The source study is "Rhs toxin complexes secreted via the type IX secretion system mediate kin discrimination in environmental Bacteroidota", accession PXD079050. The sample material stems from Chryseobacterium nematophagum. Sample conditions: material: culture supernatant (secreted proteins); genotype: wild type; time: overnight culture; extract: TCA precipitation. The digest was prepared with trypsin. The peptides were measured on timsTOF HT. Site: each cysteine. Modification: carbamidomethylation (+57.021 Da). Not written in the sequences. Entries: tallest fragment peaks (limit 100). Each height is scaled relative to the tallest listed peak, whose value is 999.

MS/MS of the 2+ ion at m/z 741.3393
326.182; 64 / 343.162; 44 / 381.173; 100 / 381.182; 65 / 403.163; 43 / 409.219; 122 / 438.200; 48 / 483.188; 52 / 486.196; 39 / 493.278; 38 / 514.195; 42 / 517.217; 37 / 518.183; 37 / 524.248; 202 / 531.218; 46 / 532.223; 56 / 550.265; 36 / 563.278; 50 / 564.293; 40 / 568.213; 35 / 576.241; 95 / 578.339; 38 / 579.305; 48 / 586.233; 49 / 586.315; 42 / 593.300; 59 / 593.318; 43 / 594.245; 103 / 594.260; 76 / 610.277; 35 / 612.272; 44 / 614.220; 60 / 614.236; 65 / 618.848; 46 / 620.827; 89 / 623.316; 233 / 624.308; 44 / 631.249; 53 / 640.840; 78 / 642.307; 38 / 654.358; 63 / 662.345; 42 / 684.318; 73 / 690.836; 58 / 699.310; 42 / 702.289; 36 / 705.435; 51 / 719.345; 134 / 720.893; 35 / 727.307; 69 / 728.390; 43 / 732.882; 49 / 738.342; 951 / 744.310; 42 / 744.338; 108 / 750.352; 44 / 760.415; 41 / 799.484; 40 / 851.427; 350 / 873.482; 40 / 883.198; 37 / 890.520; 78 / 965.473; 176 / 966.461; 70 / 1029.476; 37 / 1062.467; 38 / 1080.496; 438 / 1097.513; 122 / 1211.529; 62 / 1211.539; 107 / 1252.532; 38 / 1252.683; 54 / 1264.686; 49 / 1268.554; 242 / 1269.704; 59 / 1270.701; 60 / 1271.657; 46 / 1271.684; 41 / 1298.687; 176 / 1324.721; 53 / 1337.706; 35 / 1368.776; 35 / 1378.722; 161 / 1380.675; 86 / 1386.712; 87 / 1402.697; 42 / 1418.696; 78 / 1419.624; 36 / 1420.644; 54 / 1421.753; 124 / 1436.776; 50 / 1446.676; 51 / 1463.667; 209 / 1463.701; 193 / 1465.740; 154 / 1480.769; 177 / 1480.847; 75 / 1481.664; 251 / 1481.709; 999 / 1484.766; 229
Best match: GGVGMDNIDVDYAR (very high)
Modified residues: none | Molecular formula: C61H96N18O23S | Calculated monoisotopic mass: 1480.6616 Da | Matched intensity: 35% | Observed mass: 1480.664 Da | Residues whose order the peaks leave open: Y12-R14
Labelled peaks:
738.342: y6
1080.496: y9
851.427: y7
1481.664: prec
1268.554: y11
623.316: y5
524.248: y4
965.473: y8
409.219: y3
744.338: b8
1211.539: y10
684.318: y12++
727.307: b8-NH3
614.220: b7-NH3
631.249: b7
343.162: int(DNI)
403.163: int(VGMD)